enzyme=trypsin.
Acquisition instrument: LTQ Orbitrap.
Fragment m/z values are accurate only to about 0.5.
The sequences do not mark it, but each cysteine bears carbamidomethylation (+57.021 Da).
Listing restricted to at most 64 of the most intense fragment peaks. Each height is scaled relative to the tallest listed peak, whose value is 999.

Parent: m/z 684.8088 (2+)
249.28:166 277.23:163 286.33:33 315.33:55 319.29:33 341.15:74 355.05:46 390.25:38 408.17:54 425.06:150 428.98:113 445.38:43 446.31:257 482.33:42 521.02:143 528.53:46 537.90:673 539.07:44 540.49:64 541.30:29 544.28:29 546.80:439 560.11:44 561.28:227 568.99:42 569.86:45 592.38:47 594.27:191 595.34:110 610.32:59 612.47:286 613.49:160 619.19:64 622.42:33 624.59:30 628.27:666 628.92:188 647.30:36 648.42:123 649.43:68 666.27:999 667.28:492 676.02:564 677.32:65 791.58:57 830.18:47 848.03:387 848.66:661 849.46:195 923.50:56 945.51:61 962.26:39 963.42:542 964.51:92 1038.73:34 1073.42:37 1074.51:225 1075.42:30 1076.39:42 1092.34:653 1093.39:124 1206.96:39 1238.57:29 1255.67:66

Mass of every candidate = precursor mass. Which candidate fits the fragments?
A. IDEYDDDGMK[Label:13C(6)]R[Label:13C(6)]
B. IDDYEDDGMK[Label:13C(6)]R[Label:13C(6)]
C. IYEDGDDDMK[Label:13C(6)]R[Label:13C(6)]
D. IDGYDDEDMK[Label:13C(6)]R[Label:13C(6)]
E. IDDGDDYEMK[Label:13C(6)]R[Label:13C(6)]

Answer: C
b and y ions with a match: 9 for A, 6 for B, 17 for C, 8 for D and 6 for E.

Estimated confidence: 99%
Explained peaks:
y2: 315.33
y3: 446.31
y4: 561.28
y7: 848.66
y7++: 425.06
y8: 963.42
y8++: 482.33
y9: 1092.34
y9++: 546.80
y10: 1255.67
y10++: 628.27
b2: 277.23
b4: 521.02
y4-NH3: 544.28
y8-H2O: 945.51
y9-H2O: 1074.51
y9-H2O++: 537.90
y10-NH3: 1238.57
b5-H2O: 560.11
a2: 249.28
p-H2O++: 676.02
y8 isotope: 964.51
y9 isotope: 1093.39